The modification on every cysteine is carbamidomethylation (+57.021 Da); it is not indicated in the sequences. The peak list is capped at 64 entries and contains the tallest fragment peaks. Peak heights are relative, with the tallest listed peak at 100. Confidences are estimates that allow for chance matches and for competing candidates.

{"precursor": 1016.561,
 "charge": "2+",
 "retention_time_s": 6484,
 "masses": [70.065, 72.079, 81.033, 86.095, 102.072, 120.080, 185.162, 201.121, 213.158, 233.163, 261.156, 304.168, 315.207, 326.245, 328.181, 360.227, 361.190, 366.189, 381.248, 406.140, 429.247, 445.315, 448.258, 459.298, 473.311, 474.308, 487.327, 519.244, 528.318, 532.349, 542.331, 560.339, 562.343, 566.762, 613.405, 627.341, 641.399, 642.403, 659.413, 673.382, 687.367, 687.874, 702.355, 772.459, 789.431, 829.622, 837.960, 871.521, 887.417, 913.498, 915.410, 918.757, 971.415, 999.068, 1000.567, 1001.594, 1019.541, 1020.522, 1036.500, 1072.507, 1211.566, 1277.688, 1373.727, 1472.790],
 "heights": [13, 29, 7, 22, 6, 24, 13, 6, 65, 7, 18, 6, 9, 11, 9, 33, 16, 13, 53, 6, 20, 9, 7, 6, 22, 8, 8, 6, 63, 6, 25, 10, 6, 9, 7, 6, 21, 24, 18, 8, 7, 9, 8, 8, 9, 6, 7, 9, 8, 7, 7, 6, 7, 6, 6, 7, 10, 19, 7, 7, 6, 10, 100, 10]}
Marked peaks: 70.065 (imm P) | 72.079 (imm V) | 86.095 (imm L/I) | 120.080 (imm F) | 185.162 (a2) | 201.121 (IS internal) | 213.158 (b2) | 261.156 (y2) | 360.227 (b3) | 445.315 (a4) | 473.311 (b4) | 487.327 (y4) | 532.349 (a5) | 542.331 (b5-H2O) | 560.339 (b5) | 641.399 (b6-H2O) | 659.413 (b6) | 673.382 (y6) | 687.367 (y12^2) | 687.874 (y12^2+i) | 772.459 (y7) | 871.521 (y8) | 1000.567 (y9) | 1373.727 (y12) | 1472.790 (y13)
Peptide call: VLFISVPFEEVVGEILNK, probability 0.99
Chemical formula: C97H154N20O27 | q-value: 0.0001 | Order not shown by the fragments: V1-L2, P7-E9, G13-E14, N17-K18

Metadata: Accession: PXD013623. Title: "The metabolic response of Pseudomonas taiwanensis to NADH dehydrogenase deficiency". The sample was taken from Pseudomonas taiwanensis. Sample conditions: strain: VLB120; material: cells. The protein sample was treated with trypsin for digestion. Acquired on 6550 iFunnel Q-TOF LC/MS.